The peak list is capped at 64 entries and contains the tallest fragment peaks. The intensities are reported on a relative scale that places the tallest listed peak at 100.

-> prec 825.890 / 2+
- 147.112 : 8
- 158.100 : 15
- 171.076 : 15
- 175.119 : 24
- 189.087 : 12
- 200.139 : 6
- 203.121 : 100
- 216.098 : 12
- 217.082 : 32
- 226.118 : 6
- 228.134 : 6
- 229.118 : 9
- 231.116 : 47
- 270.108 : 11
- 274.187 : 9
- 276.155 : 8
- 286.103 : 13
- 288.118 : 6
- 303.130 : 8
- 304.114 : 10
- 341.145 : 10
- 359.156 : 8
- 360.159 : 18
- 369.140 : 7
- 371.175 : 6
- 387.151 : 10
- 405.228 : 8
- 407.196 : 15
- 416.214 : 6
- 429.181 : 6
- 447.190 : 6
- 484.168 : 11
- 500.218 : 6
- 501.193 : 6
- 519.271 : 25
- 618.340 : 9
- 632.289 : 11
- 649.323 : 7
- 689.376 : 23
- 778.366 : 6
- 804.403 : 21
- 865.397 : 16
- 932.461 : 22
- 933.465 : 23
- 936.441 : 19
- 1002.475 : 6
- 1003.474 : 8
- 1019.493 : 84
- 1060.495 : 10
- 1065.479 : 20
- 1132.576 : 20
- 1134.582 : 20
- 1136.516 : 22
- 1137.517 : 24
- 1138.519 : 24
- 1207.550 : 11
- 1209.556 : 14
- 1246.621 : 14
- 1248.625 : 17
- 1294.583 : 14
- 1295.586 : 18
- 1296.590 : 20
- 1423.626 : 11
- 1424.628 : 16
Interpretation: TDSTNLSQDAVNMVR
How sure: 0.99
Alternatives: none found
Chemical formula: C65H111N21O27S | Intensity explained: 39% | Backbone bonds with an ion: 13 of 14 | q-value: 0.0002 | Organism: Escherichia coli | Neutral mass: 1649.765 Da
Fragment assignments: 175.12 = y1; 189.09 = a2; 217.08 = b2; 274.19 = y2; 286.10 = b3-H2O; 303.13 = int STN; 304.11 = b3; 387.15 = b4-H2O; 405.23 = y3; 416.21 = int STNL; 501.19 = b5-H2O; 519.27 = y4; 618.34 = y5; 632.29 = b6; 689.38 = y6; 804.40 = y7; 932.46 = y8; 933.47 = y8+i; 1002.48 = y9-NH3; 1003.47 = y9-NH3+i; 1019.49 = y9; 1132.58 = y10; 1246.62 = y11

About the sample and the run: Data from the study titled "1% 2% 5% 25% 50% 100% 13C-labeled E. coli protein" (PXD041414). Sample from Escherichia coli. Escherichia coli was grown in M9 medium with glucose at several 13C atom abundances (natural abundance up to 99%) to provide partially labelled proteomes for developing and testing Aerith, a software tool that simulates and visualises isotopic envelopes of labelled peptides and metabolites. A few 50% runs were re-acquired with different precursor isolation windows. Conditions of this sample: material: cells; medium: M9 minimal medium with glucose; extract: TCA-acetone protein extract, FASP tryptic digest; treatment: 13C-glucose labelling; dose: 5% 13C atom abundance. Cleavage enzyme: trypsin. The mass spectrometer used was Orbitrap Fusion, with HCD as the fragmentation method.